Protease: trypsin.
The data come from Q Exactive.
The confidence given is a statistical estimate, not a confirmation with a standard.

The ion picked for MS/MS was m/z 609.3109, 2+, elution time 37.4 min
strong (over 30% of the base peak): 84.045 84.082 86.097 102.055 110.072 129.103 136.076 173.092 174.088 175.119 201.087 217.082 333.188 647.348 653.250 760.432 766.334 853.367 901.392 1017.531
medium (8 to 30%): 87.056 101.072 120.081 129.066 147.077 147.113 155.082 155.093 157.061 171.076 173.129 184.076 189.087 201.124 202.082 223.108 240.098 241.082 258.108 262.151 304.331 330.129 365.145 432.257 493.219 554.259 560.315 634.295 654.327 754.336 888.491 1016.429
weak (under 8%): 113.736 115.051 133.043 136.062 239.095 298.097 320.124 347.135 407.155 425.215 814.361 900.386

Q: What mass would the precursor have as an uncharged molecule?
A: First m/z − 1.00728, then × 2: 1216.607 Da.

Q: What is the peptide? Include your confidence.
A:
1. AEEQLSQVASR: almost certain, 99%

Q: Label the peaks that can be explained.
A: 173.092 = a(2), 647.348 = y(6), 201.087 = b(2), 86.097 = Imm-L/I, 760.432 = y(7), 175.119 = y(1), 333.188 = y(3), 102.055 = Imm-E, 84.045 = Imm-E-H2O, 1017.531 = y(9), 101.072 = Imm-Q, 432.257 = y(4), 560.315 = y(5), 888.491 = y(8), 262.151 = y(2), 330.129 = b(3)

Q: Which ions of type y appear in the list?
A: y1, y2, y3, y4, y5, y6, y7, y8 and y9.

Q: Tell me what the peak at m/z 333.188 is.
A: m/z 333.188: y(3), the last 3 residues (ASR), charge 1+.

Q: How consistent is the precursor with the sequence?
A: We calculate m/z 609.3097, so the error is +2.0 ppm.